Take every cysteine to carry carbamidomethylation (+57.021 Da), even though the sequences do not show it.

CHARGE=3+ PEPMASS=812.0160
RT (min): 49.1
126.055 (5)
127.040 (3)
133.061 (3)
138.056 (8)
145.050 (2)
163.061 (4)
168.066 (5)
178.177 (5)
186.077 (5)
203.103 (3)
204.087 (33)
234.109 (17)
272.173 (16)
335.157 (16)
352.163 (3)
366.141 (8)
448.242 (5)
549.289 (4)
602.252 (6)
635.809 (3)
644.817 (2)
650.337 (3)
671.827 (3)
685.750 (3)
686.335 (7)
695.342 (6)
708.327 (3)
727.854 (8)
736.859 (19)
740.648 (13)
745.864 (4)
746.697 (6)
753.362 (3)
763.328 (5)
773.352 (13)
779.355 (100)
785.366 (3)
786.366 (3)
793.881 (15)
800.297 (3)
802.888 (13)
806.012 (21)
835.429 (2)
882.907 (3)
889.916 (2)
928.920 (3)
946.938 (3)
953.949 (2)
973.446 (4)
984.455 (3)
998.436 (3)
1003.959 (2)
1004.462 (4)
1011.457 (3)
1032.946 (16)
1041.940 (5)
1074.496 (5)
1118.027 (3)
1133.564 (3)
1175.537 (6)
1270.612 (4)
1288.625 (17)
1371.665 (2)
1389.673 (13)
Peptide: VDHGAEIITQS[Phospho]PSRSS[Phospho]VAS[Phospho]PR
Posterior probability: 40%
Competing matches: VDHGAEIITQS[Phospho]PSRS[Phospho]SVAS[Phospho]PR [35%]; VDHGAEIITQS[Phospho]PS[Phospho]RSSVAS[Phospho]PR [10%]
The doubt is over which residue is modified.
Protein match: Microtubule-associated protein 2 (Map2, P20357)
Residues: 1773-1793
Taxon: Mus musculus
Neutral mass: 2433.026 Da
Peak annotations (first sequence):
* 272.173 = y2+
* 602.252 = y10++
* 685.750 = y11++
* 800.297 = y13++
* 1041.940 = y18++
* 740.648 = y19+++
* 352.163 = b3+
* 835.429 = b8+
* 786.366 = b14++
* 998.436 = b18++
* 928.920 = y16-H3PO4++
* 1133.564 = b11-H3PO4+
* 1032.946 = b19-H3PO4++
* 779.355 = prec-H3PO4+++
* 806.012 = prec-H2O+++

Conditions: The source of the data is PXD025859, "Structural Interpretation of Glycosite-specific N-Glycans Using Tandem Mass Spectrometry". Sample details: organism: Mus musculus; material: brain; treatment: untreated; extract: MAX glycopeptide enrichment. The peptides result from digestion with trypsin. These are HCD spectra acquired on Orbitrap Fusion Lumos.